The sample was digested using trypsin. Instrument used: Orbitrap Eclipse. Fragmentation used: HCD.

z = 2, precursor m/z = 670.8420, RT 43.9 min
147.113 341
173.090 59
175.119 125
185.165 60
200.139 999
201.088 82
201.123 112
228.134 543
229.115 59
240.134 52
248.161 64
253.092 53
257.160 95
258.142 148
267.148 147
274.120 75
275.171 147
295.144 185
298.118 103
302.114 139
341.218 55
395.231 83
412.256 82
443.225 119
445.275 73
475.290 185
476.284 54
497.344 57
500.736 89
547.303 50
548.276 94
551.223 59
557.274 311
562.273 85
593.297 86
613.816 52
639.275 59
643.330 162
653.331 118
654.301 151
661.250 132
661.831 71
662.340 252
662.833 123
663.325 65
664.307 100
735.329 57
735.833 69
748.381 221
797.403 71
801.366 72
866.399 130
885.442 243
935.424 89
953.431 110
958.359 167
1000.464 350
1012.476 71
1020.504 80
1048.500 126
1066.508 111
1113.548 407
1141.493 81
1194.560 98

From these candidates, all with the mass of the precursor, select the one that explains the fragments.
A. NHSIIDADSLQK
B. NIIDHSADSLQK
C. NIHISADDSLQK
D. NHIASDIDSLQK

B, sequence NIIDHSADSLQK. Number of matched b and y ions: 8 for A, 18 for B, 11 for C and 8 for D.

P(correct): 0.99
Explained peaks: 200.139 is a2, 228.134 is b2, 1113.548 is y10, 1000.464 is y9, 147.113 is y1, 557.274 is y10(2+), 885.442 is y8, 748.381 is y7, 475.290 is y4, 643.330 is y6-H2O, 258.142 is y2-NH3, 275.171 is y2, 866.399 is b8, 1048.500 is b10-H2O, 443.225 is y8(2+), 201.123 is internal SL, 1066.508 is b10, 953.431 is b9, 1194.560 is b11, 257.160 is y2-H2O, 548.276 is y10-H2O(2+), 500.736 is y9(2+), 935.424 is b9-H2O, 593.297 is b5, 661.831 is precursor-H2O(2+), 341.218 is b3, 253.092 is internal DH, 613.816 is y11(2+)